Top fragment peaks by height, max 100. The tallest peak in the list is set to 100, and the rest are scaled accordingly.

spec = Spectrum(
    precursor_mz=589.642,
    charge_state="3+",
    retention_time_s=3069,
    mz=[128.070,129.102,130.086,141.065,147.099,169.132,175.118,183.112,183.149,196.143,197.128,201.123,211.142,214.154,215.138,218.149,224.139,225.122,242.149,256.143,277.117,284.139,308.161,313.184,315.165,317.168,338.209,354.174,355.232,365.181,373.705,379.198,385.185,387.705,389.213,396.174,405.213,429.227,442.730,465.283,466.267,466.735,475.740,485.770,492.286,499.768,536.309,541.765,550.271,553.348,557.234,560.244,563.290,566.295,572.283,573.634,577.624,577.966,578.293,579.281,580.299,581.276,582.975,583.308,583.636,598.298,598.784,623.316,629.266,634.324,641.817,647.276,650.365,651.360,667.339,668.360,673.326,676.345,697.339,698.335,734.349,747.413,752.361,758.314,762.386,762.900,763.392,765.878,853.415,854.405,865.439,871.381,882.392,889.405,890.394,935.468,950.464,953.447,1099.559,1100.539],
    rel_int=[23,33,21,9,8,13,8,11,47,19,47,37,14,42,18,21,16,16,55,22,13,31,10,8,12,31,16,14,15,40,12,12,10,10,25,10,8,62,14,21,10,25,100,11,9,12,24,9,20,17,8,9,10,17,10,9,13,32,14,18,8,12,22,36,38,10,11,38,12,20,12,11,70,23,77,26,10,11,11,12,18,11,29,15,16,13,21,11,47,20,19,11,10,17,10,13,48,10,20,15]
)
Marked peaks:
129.10 y1-H2O+
130.09 y1-NH3+
201.12 y2-NH3+
214.15 a2+
218.15 y2+
224.14 b2-H2O+
225.12 b2-NH3+
242.15 b2+
313.18 internal-LQA
315.17 y3-NH3+
338.21 b3-NH3+
355.23 b3+
389.21 y4+
465.28 b4-H2O+
466.27 b4-NH3+
536.31 b5-H2O+
541.77 y10-NH3++
550.27 y10++
583.64 prec-H2O+++
598.30 y11-H2O++
598.78 y11-NH3++
623.32 y6+
650.37 b6-H2O+
668.36 b6+
698.34 y13-NH3++
747.41 b7-H2O+
758.31 y7-H2O+
763.39 y14++
871.38 y8-H2O+
889.41 y8+
Matches:
#1 QLLQANPILESFGNAK, carrying an aluminium ion in place of three protons (+23.958 Da) at an undetermined site (prob. 0.40)
Neutral mass: 1765.904 Da

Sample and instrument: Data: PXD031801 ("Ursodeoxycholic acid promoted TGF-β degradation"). Organism of origin: Mus musculus. Protein digestion was performed with trypsin. Mass spectrometer: Orbitrap Fusion Lumos. Fragmentation method: HCD.